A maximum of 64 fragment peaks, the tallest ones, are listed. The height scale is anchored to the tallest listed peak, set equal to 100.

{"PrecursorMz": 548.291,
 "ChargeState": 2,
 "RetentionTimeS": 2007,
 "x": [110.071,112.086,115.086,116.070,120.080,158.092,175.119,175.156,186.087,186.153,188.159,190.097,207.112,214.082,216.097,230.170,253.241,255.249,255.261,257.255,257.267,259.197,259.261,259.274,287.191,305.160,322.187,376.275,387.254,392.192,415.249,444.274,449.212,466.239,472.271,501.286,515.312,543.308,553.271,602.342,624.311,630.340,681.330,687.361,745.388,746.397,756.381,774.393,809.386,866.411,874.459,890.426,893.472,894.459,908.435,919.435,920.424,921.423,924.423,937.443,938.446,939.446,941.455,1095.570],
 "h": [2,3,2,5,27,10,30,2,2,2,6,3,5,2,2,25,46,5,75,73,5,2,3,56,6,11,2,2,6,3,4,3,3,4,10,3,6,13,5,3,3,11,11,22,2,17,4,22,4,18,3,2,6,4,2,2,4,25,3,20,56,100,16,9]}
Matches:
#1 [TMT6plex]-GQGASGSFR, 99%
Calculated monoisotopic mass: 1094.5672 Da
Matched intensity: 33%
Bond coverage: 8 of 8
From protein: Histone H1/5 (MGAL_10B007301, A0A8B6ETA9)
Annotation:
- imm(R-NH3), 112.086
- imm(F), 120.080
- y1-NH3, 158.092
- y1, 175.119
- GAS internal, 216.097
- cleaved tag, 230.170
- a1, 259.197
- b1, 287.191
- y2-NH3, 305.160
- y2, 322.187
- a2, 387.254
- y3-NH3, 392.192
- b2, 415.249
- a3, 444.274
- y4-NH3, 449.212
- y4, 466.239
- b3, 472.271
- a4, 515.312
- b4, 543.308
- y5, 553.271
- a5, 602.342
- y6, 624.311
- b5, 630.340
- y7, 681.330
- b6, 687.361
- a7, 746.397
- b7-H2O, 756.381
- b7, 774.393
- y8, 809.386
- precursor, 1095.570

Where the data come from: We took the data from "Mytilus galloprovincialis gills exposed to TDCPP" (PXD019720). The sample is from Mytilus galloprovincialis. Recorded for this sample: run type: fraction series; material: gills; mixed conditions: control, solvent control (acetone) and TDCPP 10 µg/L at 7 and 28 days; extract: high pH reversed-phase peptide fraction; fraction: fraction 4. Protease for the digest: trypsin. MS/MS acquired on LTQ Orbitrap Elite.